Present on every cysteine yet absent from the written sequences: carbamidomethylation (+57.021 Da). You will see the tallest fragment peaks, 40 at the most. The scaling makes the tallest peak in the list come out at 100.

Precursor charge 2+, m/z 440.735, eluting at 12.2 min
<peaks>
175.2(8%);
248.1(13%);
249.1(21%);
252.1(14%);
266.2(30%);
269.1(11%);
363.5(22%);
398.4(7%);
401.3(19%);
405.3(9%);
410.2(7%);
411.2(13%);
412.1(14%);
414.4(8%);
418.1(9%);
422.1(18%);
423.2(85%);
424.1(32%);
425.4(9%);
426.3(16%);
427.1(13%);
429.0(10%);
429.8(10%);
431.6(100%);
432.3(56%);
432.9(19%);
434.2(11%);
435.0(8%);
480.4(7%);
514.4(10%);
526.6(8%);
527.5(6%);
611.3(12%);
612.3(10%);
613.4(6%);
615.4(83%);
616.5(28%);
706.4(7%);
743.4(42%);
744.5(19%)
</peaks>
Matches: {"HQTLPER": 0.99}
Modified residues: none
Molecular formula: C37H61N13O12
Theoretical neutral mass: 879.4563 Da
Explained intensity: 47%
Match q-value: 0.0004
Measured neutral mass: 879.455 Da
Stretches of unproven order: P5-E6
Fragment assignments: 175.2 -> y1; 401.3 -> y3; 514.4 -> y4; 615.4 -> y5; 743.4 -> y6; 266.2 -> b2; 480.4 -> b4; 706.4 -> b6; 248.1 -> b2-H2O; 249.1 -> b2-NH3; 431.6 -> parent-H2O++; 616.5 -> y5 13C; 744.5 -> y6 13C

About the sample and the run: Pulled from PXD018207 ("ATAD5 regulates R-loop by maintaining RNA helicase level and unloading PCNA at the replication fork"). The sample was prepared from Homo sapiens. HEK293T nuclear extracts, Strep-Tactin pull-down of Strep-tagII-ATAD5, desthiobiotin elution, SDS-PAGE, in-gel trypsin digestion; EASY-nLC 1200 with PepMap C18 column, Orbitrap Fusion Lumos MS/MS. Peptides were produced with trypsin as the protease. Acquisition details: instrument Orbitrap Fusion Lumos, fragmentation CID. Low-resolution MS/MS; allow 0.5 m/z on fragment masses.